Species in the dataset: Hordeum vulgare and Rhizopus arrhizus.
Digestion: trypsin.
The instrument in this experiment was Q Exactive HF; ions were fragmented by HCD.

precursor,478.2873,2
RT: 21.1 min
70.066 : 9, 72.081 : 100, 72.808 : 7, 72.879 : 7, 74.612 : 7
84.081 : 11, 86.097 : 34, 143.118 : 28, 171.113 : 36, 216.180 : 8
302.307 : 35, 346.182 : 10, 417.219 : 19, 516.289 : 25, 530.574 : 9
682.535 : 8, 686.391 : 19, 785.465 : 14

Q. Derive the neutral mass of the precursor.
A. Take the m/z, subtract 1.00728, multiply what remains by 2, and you get 954.560 Da.

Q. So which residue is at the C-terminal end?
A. Arginine, R.

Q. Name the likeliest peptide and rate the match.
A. AVVGIVAGGGR
Match confidence: 0.99

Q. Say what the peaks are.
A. {"imm. V": 72.081, "imm. L/I": 86.097, "a2": 143.118, "b2": 171.113, "y4": 346.182, "y5": 417.219, "y6": 516.289, "y8": 686.391, "y9": 785.465}

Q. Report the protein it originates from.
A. 60S ribosomal protein L2 (G6F51_001393, A0A9P7BRT6, Rhizopus oryzae), residues 163 to 173; the same sequence is also encoded elsewhere (other genes: 1).